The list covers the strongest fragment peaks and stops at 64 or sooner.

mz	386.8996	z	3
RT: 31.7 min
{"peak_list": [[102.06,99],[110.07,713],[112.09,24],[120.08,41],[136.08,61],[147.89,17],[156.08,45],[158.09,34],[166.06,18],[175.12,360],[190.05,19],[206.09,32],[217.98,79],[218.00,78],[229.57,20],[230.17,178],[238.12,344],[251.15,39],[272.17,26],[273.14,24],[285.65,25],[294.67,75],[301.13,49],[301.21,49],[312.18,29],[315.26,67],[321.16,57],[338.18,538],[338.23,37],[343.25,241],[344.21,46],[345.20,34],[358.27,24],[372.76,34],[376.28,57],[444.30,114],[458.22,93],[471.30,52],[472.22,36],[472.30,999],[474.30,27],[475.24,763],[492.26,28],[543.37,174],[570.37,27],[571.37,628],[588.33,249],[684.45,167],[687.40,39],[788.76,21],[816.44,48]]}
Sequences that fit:
#1 (tmt)-LEVLHYR [almost certain, 99%]
Chemical formula: C51[13C]4H88N13[15N]O13 | Precursor error: +0.9 ppm | Explained intensity: 87% | Bond coverage: 6 of 6 | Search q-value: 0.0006 | Protein match: Sphingomyelin phosphodiesterase 4 (Smpd4, A0A8I6B4V4) | Measured neutral mass: 1157.677 Da | Order not fixed by the main ion series: none
Peak labels:
y1 +R: 175.12
y2 +Y: 338.18
y3 +H: 475.24
y3 2+: 238.12
y4 +L: 588.33
y4 2+: 294.67
y5 +V: 687.40
y6 +E: 816.44
b1 +(tmt)-L: 343.25
b2 +E: 472.30
b3 +V: 571.37
b4 +L: 684.45
y1-NH3: 158.09
y2-NH3: 321.16
y3-NH3: 458.22
a1: 315.26
a2: 444.30
a3: 543.37
int(LH): 251.15
int(HY-CO): 273.14
int(HY): 301.13
imm E: 102.06
imm H: 110.07
imm R-NH3: 112.09
imm Y: 136.08
tag ion: 230.17

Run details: The sample was obtained from Rattus norvegicus. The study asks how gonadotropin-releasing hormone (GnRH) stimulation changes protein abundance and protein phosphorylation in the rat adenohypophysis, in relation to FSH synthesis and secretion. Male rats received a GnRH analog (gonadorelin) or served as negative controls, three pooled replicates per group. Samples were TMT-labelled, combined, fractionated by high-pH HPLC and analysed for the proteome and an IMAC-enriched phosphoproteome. Recorded for this sample: material: adenohypophysis; multiplexed conditions: negative control and GnRH (gonadorelin) treated. The protein sample was treated with trypsin for digestion. Instrument = Q Exactive HF; fragmentation = HCD.